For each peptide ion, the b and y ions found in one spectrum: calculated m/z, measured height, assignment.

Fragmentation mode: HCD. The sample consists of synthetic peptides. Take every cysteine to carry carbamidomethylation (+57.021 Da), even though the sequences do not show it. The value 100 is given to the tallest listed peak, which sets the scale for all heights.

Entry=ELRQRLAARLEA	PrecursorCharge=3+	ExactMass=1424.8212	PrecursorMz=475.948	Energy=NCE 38
"mass/charge","rel. int.","assignment"
"243.134","17","b2"
"342.201","40","b5 2+"
"399.235","17","b3"
"434.262","7","b7 2+"
"450.275","30","y8 2+"
"469.780","27","b8 2+"
"488.283","23","y4"
"514.304","70","y9 2+"
"559.320","83","y5"
"592.355","3","y10 2+"
"630.357","100","y6"
"743.441","47","y7"

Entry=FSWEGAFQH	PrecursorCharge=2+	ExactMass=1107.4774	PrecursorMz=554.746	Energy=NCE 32
"mass/charge","rel. int.","assignment"
"156.077","76","y1"
"235.108","22","b2"
"284.135","19","y2"
"421.187","3","b3"
"431.204","27","y3"
"437.696","5","y7 2+"
"502.241","14","y4"
"559.262","100","y5"
"678.288","2","b6"
"688.305","68","y6"
"874.384","42","y7"
"961.416","28","y8"

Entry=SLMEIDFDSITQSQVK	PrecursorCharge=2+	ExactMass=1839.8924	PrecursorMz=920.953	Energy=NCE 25
"mass/charge","rel. int.","assignment"
"147.113","12","y1"
"201.123","19","b2"
"246.181","9","y2"
"332.164","21","b3"
"374.240","6","y3"
"461.206","67","b4"
"461.272","25","y4"
"574.291","23","b5"
"589.330","19","y5"
"689.317","17","b6"
"690.378","55","y6"
"690.854","3","y12 2+"
"755.375","3","y13 2+"
"803.462","14","y7"
"820.895","17","y14 2+"
"836.386","8","b7"
"877.438","2","y15 2+"
"890.494","37","y8"
"951.413","10","b8"
"1005.521","52","y9"
"1038.445","6","b9"
"1151.529","8","b10"
"1152.589","39","y10"
"1267.616","100","y11"
"1380.701","36","y12"
"1509.743","11","y13"

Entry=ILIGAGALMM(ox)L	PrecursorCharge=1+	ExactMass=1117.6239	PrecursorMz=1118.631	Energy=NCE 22
"mass/charge","rel. int.","assignment"
"410.178","14","y3"
"523.262","18","y4"
"596.377","74","b7"
"651.320","24","y6"
"709.461","100","b8"
"722.358","14","y7"
"779.379","67","y8"
"840.501","62","b9"
"892.463","42","y9"
"987.537","89","b10"

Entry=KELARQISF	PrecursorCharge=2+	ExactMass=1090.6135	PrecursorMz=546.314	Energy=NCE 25
"mass/charge","rel. int.","assignment"
"166.086","18","y1"
"253.118","39","y2"
"258.145","12","b2"
"363.716","6","b6 2+"
"366.202","3","y3"
"371.229","10","b3"
"420.259","74","b7 2+"
"442.266","4","b4"
"463.775","100","b8 2+"
"494.261","2","y4"
"598.367","5","b5"
"650.362","10","y5"
"721.399","24","y6"
"726.426","7","b6"
"834.483","74","y7"
"839.510","22","b7"
"926.542","7","b8"
"963.526","84","y8"

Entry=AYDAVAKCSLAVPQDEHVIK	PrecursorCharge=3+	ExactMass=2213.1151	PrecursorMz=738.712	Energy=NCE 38
"mass/charge","rel. int.","assignment"
"147.113","20","y1"
"235.108","25","b2"
"260.197","16","y2"
"313.187","1","y5 2+"
"350.135","65","b3"
"359.265","7","y3"
"421.172","35","b4"
"440.205","4","b8 2+"
"483.256","39","y8 2+"
"496.324","25","y4"
"520.240","20","b5"
"591.277","16","b6"
"625.367","18","y5"
"719.372","4","b7"
"740.394","25","y6"
"868.452","16","y7"
"879.403","9","b8"
"965.505","100","y8"
"1064.573","6","y9"
"1079.519","8","b10"
"1135.611","5","y10"
"1150.556","9","b11"

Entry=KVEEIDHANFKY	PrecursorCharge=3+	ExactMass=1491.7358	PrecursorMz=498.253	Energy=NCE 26
"mass/charge","rel. int.","assignment"
"182.081","88","y1"
"228.171","7","b2"
"310.176","13","y2"
"357.213","3","b3"
"390.195","19","y6 2+"
"426.217","38","b7 2+"
"447.709","6","y7 2+"
"457.245","6","y3"
"461.735","16","b8 2+"
"486.256","12","b4"
"504.251","12","y8 2+"
"518.757","59","b9 2+"
"568.772","12","y9 2+"
"571.287","19","y4"
"592.291","53","b10 2+"
"599.340","6","b5"
"633.293","91","y10 2+"
"642.325","29","y5"
"656.338","62","b11 2+"
"682.828","100","y11 2+"
"714.367","29","b6"
"779.383","9","y6"
"851.426","4","b7"
"894.410","6","y7"
"922.463","3","b8"
"1007.495","4","y8"
"1036.506","6","b9"
"1136.537","4","y9"
"1183.574","12","b10"

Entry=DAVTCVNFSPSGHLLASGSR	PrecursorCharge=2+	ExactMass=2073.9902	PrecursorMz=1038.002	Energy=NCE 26
"mass/charge","rel. int.","assignment"
"175.119","14","y1"
"187.071","8","b2"
"286.140","15","b3"
"319.172","12","y3"
"387.187","12","b4"
"406.204","20","y4"
"477.242","25","y5"
"547.218","14","b5"
"590.326","19","y6"
"646.286","17","b6"
"703.410","10","y7"
"715.363","8","y14 2+"
"760.329","5","b7"
"764.897","8","y15 2+"
"840.469","12","y8"
"844.912","41","y16 2+"
"895.436","75","y17 2+"
"897.490","8","y9"
"907.398","22","b8"
"944.970","19","y18 2+"
"980.489","22","y19 2+"
"984.522","20","y10"
"994.430","14","b9"
"1081.575","100","y11"
"1168.607","69","y12"
"1315.675","31","y13"
"1372.595","7","b13"
"1429.718","61","y14"
"1485.679","10","b14"
"1528.787","14","y15"
"1598.763","10","b15"
"1669.800","7","b16"
"1688.817","19","y16"
"1789.865","8","y17"

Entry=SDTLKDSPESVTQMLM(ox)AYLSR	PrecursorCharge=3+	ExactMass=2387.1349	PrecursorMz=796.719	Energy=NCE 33
"mass/charge","rel. int.","assignment"
"175.119","30","y1"
"203.066","19","b2"
"262.151","56","y2"
"304.114","29","b3"
"375.235","52","y3"
"378.689","3","y6 2+"
"417.198","13","b4"
"422.706","3","b8 2+"
"435.231","10","y7 2+"
"487.227","11","b9 2+"
"500.751","4","y8 2+"
"530.743","23","b10 2+"
"538.298","57","y4"
"545.293","12","b5"
"564.781","2","y9 2+"
"580.278","7","b11 2+"
"609.336","81","y5"
"615.305","3","y10 2+"
"630.801","31","b12 2+"
"660.320","17","b6"
"694.831","11","b13 2+"
"747.352","45","b7"
"756.371","96","y6"
"760.351","13","b14 2+"
"844.405","10","b8"
"869.455","100","y7"
"973.447","42","b9"
"1000.495","77","y8"
"1060.479","45","b10"
"1128.554","39","y9"
"1159.548","23","b11"
"1229.602","33","y10"
"1260.595","7","b12"
"1388.654","7","b13"

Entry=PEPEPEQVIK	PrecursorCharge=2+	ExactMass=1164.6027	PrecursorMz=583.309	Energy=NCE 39
"mass/charge","rel. int.","assignment"
"147.113","30","y1"
"227.103","100","b2"
"260.197","17","y2"
"324.155","14","b3"
"359.265","8","y3"
"453.198","11","b4"
"487.324","12","y4"
"616.366","5","y5"
"713.419","75","y6"
"807.352","2","b7"
"842.462","6","y7"
"939.515","25","y8"

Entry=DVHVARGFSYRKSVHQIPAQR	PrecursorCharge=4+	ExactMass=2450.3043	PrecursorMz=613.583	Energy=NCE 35
"mass/charge","rel. int.","assignment"
"175.119","18","y1"
"215.103","2","b2"
"226.119","2","b4 2+"
"236.137","16","y4 2+"
"303.178","3","y2"
"352.162","11","b3"
"374.215","6","y3"
"425.238","3","y7 2+"
"451.230","1","b4"
"471.267","100","y4"
"580.641","20","b15 3+"
"584.352","15","y5"
"623.327","24","b16 3+"
"644.831","1","b11 2+"
"661.022","7","b17 3+"
"667.701","3","y17 3+"
"700.724","10","y18 3+"
"712.410","8","y6"
"735.390","1","b7"
"746.410","13","y19 3+"
"752.394","1","b13 2+"
"801.929","2","b14 2+"
"849.469","1","y7"
"870.458","7","b15 2+"
"934.487","3","b16 2+"

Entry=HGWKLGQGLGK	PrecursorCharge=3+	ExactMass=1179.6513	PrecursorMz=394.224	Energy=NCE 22
"mass/charge","rel. int.","assignment"
"147.113","27","y1"
"195.088","28","b2"
"204.134","17","y2"
"255.135","9","b4 2+"
"311.677","52","b5 2+"
"336.706","18","y7 2+"
"340.187","13","b6 2+"
"374.240","29","y4"
"381.167","24","b3"
"400.753","14","y8 2+"
"404.217","3","b7 2+"
"489.269","20","b9 2+"
"493.793","18","y9 2+"
"502.298","16","y5"
"509.262","46","b4"
"517.780","30","b10 2+"
"522.303","100","y10 2+"
"559.320","94","y6"
"672.404","29","y7"
"800.499","5","y8"

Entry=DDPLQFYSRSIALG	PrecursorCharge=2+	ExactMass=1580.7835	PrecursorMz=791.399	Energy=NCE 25
"mass/charge","rel. int.","assignment"
"189.123","55","y2"
"231.061","11","b2"
"260.160","43","y3"
"328.114","54","b3"
"441.198","32","b4"
"561.764","14","b9 2+"
"569.257","35","b5"
"605.280","55","b10 2+"
"661.822","22","b11 2+"
"676.372","76","y12 2+"
"697.341","100","b12 2+"
"703.410","42","y7"
"716.325","33","b6"
"866.473","45","y8"
"1013.541","78","y9"
"1141.600","52","y10"
"1209.553","28","b10"
"1322.638","33","b11"
"1393.675","44","b12"

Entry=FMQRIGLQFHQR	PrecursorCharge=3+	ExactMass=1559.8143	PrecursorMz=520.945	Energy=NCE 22
"mass/charge","rel. int.","assignment"
"175.119","4","y1"
"220.622","7","y3 2+"
"279.116","9","b2"
"294.156","7","y4 2+"
"303.178","7","y2"
"358.185","7","y5 2+"
"367.194","3","b6 2+"
"407.175","1","b3"
"414.727","3","y6 2+"
"423.736","4","b7 2+"
"440.236","16","y3"
"443.238","3","y7 2+"
"487.766","14","b8 2+"
"561.300","4","b9 2+"
"563.276","1","b4"
"577.831","9","y9 2+"
"587.305","25","y4"
"629.829","7","b10 2+"
"641.860","100","y10 2+"
"676.360","1","b5"
"693.859","1","b11 2+"
"707.380","32","y11 2+"
"715.363","10","y5"
"733.381","4","b6"
"846.465","9","b7"
"974.524","4","b8"
"1121.592","4","b9"